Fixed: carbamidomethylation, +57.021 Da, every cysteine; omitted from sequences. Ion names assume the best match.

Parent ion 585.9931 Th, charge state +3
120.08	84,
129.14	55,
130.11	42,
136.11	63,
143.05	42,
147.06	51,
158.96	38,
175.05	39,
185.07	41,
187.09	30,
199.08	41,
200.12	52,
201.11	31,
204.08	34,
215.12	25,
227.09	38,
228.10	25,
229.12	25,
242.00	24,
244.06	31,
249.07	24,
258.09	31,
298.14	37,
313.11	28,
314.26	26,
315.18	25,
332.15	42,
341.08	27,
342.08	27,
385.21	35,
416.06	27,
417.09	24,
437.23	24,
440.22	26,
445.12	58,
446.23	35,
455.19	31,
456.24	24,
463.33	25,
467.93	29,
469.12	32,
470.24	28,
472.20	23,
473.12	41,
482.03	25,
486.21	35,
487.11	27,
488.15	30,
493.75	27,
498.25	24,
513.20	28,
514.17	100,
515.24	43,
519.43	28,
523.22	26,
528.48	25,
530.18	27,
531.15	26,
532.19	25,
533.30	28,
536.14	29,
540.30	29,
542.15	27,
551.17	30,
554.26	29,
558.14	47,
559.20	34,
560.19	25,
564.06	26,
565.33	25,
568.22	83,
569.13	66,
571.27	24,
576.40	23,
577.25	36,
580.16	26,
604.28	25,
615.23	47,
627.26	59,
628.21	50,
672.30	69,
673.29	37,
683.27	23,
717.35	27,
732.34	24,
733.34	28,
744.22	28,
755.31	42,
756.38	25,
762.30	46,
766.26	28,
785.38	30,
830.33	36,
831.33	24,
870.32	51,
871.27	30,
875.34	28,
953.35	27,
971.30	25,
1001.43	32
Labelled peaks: {"147.06": "y1", "204.08": "y2", "332.15": "y3", "445.12": "y4", "558.14": "y5", "672.30": "y6", "785.38": "y7", "1001.43": "y9", "565.33": "y10^2", "385.21": "b3", "514.17": "b4", "627.26": "b5", "755.31": "b6", "870.32": "b7", "971.30": "b8", "486.21": "b8^2", "540.30": "y5-H2O", "953.35": "b8-H2O", "580.16": "parent-H2O^3", "515.24": "b4 13C", "673.29": "y6 13C", "756.38": "b6 13C", "871.27": "b7 13C"}
Candidate sequences:
1. RIDELQDTLNLLQGK, probability 99%
Chemical formula: C75H130N22O26
Protein's organism: Exaiptasia diaphana

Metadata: Source species: Exaiptasia diaphana. Conditions of this sample: material: host tissue fraction (symbionts removed). The proteins were cleaved with trypsin. MS2 spectra: HCD, acquired on Orbitrap Fusion Lumos. Fragment masses are of low resolution, good to about 0.5 m/z.